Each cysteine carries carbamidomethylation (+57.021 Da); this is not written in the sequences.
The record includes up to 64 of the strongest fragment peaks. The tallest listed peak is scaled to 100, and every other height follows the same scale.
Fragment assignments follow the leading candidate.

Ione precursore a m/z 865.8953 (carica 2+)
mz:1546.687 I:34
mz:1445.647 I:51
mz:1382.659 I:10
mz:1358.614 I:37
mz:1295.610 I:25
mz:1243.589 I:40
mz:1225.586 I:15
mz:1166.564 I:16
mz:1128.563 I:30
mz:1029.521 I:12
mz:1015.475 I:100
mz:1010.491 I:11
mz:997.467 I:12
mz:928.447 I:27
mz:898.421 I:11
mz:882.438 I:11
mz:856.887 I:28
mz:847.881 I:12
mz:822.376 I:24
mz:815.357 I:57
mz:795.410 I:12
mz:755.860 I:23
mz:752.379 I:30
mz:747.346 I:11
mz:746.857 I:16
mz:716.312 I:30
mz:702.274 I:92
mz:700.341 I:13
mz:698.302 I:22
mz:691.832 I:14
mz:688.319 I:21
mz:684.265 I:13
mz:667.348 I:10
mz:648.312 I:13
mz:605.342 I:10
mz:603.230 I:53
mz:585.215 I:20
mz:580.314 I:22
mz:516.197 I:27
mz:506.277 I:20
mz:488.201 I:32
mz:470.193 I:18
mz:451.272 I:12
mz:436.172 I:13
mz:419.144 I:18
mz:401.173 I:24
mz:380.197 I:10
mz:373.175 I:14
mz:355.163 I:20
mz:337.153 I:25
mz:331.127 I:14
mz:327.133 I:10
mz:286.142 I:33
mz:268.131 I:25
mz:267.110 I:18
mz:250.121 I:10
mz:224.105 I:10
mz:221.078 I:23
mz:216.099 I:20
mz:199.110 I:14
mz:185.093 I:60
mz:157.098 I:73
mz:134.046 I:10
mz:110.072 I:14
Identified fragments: 134.05: y1 +D | 221.08: y2 +S | 436.17: y4 +SQ | 702.27: y6 +HE | 815.36: y7 +L | 928.45: y8 +L | 1015.48: y9 +S | 1128.56: y10 +I | 1243.59: y11 +D | 1358.61: y12 +D | 1445.65: y13 +S | 1546.69: y14 +T | 822.38: y15(2+) +P | 185.09: b2 +SP | 286.14: b3 +T | 373.18: b4 +S | 488.20: b5 +D | 603.23: b6 +D | 716.31: b7 +I | 1029.52: b10 +SLL | 1166.56: b11 +H | 1295.61: b12 +E | 648.31: b12(2+) | 1382.66: b13 +S | 691.83: b13(2+) | 755.86: b14(2+) +Q | 331.13: y3-H2O | 419.14: y4-NH3 | 684.27: y6-H2O | 997.47: y9-H2O | 1225.59: y11-H2O | 268.13: b3-H2O | 355.16: b4-H2O | 470.19: b5-H2O | 585.22: b6-H2O | 698.30: b7-H2O | 898.42: b9-H2O | 746.86: b14-H2O(2+) | 747.35: b14-NH3(2+) | 157.10: a2 | 688.32: a7 | 856.89: precursor-H2O(2+) | 199.11: PT internal | 216.10: SQ internal | 267.11: HE internal | 380.20: LHE internal | 451.27: SLLH internal | 516.20: PTSDD internal | 110.07: imm(H)
ID: SPTSDDISLLHESQSD, probability 99%
PTMs: none | Calculated monoisotopic mass: 1729.7643 Da | Mass error: +6.8 ppm | Bonds covered: 15 of 15 | Species: Homo sapiens | Precursor neutral mass: 1729.776 Da | Order taken from the database: none

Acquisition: Sample organism: Homo sapiens. The fragments were produced by HCD.